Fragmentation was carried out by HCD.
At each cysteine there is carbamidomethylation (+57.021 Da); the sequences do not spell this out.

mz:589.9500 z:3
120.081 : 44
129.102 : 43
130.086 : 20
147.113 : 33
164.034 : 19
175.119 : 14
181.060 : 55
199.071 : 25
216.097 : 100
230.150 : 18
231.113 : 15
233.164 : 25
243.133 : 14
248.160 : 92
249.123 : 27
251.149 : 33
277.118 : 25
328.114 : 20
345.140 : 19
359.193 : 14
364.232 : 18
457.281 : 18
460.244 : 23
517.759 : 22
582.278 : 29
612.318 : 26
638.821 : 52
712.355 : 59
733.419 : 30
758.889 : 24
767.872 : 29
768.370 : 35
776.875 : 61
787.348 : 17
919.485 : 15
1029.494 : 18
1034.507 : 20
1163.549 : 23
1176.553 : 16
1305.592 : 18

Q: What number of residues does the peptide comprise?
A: It has 15 residues.

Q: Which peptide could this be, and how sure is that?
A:
1. SQEFLEDADRKSLET (confidence 99%)

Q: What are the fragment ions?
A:
| m/z | ion |
|---|---|
| 733.42 | y6+ |
| 919.49 | y8+ |
| 460.24 | y8++ |
| 1034.51 | y9+ |
| 517.76 | y9++ |
| 1163.55 | y10+ |
| 582.28 | y10++ |
| 638.82 | y11++ |
| 712.36 | y12++ |
| 776.88 | y13++ |
| 216.10 | b2+ |
| 345.14 | b3+ |
| 767.87 | y13-H2O++ |
| 768.37 | y13-NH3++ |
| 199.07 | b2-NH3+ |
| 328.11 | b3-NH3+ |
| 243.13 | int. LE |
| 249.12 | int. EF-CO |
| 277.12 | int. EF |
| 120.08 | Imm-F |

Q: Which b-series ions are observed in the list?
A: b2 and b3.

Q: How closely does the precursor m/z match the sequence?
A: theoretical_mz=589.9514; error=-2.3 ppm.

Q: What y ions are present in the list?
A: y6, y8, y9, y10, y11, y12 and y13.

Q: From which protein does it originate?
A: Vascular cell adhesion protein 1 (VCAM1, P19320), residues 161 to 175.